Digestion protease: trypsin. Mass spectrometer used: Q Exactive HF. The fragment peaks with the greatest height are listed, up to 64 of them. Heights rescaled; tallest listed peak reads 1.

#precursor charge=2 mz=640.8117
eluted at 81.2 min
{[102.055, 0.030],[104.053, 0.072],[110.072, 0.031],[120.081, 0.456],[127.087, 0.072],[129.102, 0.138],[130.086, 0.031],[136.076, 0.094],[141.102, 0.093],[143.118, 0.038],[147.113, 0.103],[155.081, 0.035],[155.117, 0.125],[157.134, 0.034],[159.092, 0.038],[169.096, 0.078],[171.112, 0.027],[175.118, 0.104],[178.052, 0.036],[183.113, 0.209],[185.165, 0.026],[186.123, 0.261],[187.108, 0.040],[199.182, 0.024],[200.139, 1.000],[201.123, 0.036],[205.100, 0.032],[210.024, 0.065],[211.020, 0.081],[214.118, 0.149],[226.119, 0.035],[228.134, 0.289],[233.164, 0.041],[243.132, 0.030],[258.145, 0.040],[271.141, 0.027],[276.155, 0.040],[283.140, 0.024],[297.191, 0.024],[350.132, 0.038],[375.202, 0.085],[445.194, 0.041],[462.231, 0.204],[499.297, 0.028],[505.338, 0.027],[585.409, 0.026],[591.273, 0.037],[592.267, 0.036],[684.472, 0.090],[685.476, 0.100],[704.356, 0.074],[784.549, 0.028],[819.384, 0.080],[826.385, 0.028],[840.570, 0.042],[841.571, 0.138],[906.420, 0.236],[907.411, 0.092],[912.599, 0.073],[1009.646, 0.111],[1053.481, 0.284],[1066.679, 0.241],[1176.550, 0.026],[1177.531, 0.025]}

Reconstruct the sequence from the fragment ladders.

In neutral form, the 2+ precursor at m/z 640.8117 has a mass of 1279.609 Da.

y ladder, read from the C-terminal end, beginning with water plus a proton (19.018):
y1 147.113: +128.095 = K
y2 276.155: +129.042 = E
y4 591.273: +315.118 = a gap that could be E + W
y5 704.356: +113.083 = L/I
y7 906.420: +202.064 = a gap that could be A + M, or D + S
y8 1053.481: +147.061 = F
The whole peptide (MH+) lies 227.14 above the last y ion, matching a gap that could be A + R, or L/I + N, or Q + V

From the N-terminus, the b series, with one proton (1.007) as its origin:
b2 228.134: +227.127 = a gap that could be A + R, or L/I + N, or Q + V
b3 375.202: +147.068 = F
b4 462.231: +87.029 = S
b(n) 819.384: +357.153 = an unresolved gap
Step from the final b ion to the whole peptide (MH+ - H2O): 443.22 = an unresolved gap

Across the two ladders, b 462.231 to the complement of y 704.356: 115.04 = D
Across the two ladders, b 819.384 to the complement of y 591.273: 129.03 = E
Across the two ladders, b 819.384 to the complement of y 276.155: 186.08 = W

Result: (227.127 Da)FSDLEWEK, incomplete where a mass is shown. Read L as L or I.

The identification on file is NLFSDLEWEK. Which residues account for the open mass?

The gap of 227.127 is NL, calculated 227.127.
Total: 1279.608 Da calculated, 1279.609 Da from the precursor.

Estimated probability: 0.99
Fragment assignments:
102.055: Imm-E
120.081: Imm-F
129.102: y1-H2O
130.086: y1-NH3
147.113: y1
159.092: Imm-W
200.139: a2
228.134: b2
243.132: int. LE
258.145: y2-H2O
276.155: y2
350.132: int. FSD
375.202: b3
445.194: y7-NH3^2
462.231: b4
591.273: y4
704.356: y5
819.384: b7
906.420: y7
1053.481: y8